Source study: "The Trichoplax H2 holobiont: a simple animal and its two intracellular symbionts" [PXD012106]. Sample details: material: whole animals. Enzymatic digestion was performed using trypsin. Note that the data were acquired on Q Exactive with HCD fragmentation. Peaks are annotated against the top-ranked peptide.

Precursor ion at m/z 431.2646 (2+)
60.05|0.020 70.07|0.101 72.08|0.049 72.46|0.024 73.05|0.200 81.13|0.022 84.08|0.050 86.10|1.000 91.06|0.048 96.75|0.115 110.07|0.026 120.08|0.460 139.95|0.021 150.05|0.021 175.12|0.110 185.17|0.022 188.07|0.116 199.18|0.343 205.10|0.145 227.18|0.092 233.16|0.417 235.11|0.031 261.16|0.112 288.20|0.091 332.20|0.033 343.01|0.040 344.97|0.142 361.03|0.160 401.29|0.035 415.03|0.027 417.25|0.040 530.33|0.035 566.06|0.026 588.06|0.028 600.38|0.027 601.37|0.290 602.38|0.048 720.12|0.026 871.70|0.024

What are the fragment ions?
mz,ion
175.12,y_1 +R
417.25,y_3 +LE
530.33,y_4 +I
601.37,y_5 +A
261.16,b_2 +LF
332.20,b_3 +A
233.16,a_2
199.18,internal IL-CO
227.18,internal IL
86.10,imm. L/I
120.08,imm. F

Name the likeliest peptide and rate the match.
{"LFAILER": "85%"}

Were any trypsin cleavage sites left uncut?
No missed sites.

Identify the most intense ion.
m/z 86.10: imm. L/I, the immonium ion of leucine or isoleucine.

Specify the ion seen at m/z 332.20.
Ion b_3 is the peak at m/z 332.20: the first 3 residues (LFA), charge 1+.